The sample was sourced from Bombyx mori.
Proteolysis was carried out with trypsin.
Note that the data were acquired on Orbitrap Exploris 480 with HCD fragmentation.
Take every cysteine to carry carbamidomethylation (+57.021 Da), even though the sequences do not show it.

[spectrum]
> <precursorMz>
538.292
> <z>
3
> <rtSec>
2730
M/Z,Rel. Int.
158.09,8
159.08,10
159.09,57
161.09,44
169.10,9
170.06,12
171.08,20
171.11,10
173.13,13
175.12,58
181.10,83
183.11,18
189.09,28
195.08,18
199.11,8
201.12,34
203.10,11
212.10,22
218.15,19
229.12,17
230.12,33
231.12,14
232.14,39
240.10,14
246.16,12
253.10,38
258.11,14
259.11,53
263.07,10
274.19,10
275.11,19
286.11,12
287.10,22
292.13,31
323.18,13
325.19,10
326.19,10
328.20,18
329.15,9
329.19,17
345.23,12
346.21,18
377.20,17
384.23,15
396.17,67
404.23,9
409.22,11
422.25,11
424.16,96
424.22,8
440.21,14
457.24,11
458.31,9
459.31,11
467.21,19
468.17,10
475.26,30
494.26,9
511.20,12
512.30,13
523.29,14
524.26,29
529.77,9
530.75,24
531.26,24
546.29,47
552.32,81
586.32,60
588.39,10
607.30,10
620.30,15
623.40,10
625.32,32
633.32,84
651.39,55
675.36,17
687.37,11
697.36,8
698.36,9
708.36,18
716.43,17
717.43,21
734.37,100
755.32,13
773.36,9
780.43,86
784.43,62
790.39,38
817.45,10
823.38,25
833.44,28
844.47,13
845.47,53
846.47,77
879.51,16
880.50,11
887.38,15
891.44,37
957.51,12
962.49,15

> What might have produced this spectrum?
{"KTGPPAVEVTSAEQAK": "99%"}

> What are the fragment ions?
y7 at 734.37; b8 at 780.43; y6 at 633.32; b6 at 552.32; b7 at 651.39; y5 at 546.29; y2-NH3 at 201.12; y4 at 475.26; y8 at 833.44; y2 at 218.15; y3 at 346.21; y3-H2O at 328.20; y3-NH3 at 329.19; b9 at 879.51; y9 at 962.49; b4 at 384.23; internal-GPPA at 323.18; y4-H2O at 457.24; a7 at 623.40; internal-PPAVE at 494.26; b14++ at 698.36; internal-AEQ at 329.15